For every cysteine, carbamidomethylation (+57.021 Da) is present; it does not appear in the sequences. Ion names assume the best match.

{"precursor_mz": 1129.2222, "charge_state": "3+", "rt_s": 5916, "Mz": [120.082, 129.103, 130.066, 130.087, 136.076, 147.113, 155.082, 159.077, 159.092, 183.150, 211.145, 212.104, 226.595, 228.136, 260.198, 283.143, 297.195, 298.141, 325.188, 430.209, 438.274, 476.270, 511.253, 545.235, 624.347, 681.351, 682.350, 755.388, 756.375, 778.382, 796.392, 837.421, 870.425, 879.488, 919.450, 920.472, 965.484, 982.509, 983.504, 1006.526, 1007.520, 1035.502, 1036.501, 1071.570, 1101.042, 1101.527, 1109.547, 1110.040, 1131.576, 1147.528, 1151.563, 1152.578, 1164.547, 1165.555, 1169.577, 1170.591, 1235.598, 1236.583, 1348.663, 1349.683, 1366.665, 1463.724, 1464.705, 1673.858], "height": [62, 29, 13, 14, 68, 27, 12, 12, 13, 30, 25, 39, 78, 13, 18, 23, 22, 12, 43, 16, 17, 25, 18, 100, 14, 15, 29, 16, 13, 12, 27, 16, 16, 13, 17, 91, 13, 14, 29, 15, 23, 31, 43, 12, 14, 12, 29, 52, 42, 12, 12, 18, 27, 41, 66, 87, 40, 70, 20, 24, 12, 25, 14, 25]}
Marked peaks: internal PGGAFD at 545.235; y8 at 920.472; imm(Y) at 136.076; b12 at 1169.577; imm(F) at 120.082; b4 at 325.188; y11 at 1235.598; b3 at 212.104; y9 at 1035.502; y1-H2O at 129.103; b9 at 796.392; y10 at 1164.547; y1 at 147.113; y4 at 476.270; internal PGGA at 283.143; a4 at 297.195; y12 at 1348.663; y2 at 260.198; b6 at 511.253; internal PLNL at 438.274; internal PGGAF at 430.209; b8 at 681.351; b11 at 1006.526; y1-NH3 at 130.087; b12-H2O at 1151.563; b9-H2O at 778.382; y10-NH3 at 1147.528; internal PEA at 298.141
Peptide candidates:
- GGPLGEGLDPLYPGGAFDPLNLAEDPEAFSELK [probable]
Share of listed intensity explained: 49%; Cleavages seen: 15 of 32; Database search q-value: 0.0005; Measured neutral mass: 3384.645 Da; Order not shown by the fragments: G1-P3, G5-E6, G7-L8, P10-L11, P13-N21, P26-F29, S30-E31

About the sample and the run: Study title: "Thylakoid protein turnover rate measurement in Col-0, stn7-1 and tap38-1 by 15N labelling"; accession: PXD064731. Origin (species): Arabidopsis thaliana. Conditions of this sample: strain: Col-0; genotype: wild type; treatment: 15N metabolic labelling. The peptides result from digestion with trypsin. Setup: Orbitrap Exploris 240, HCD.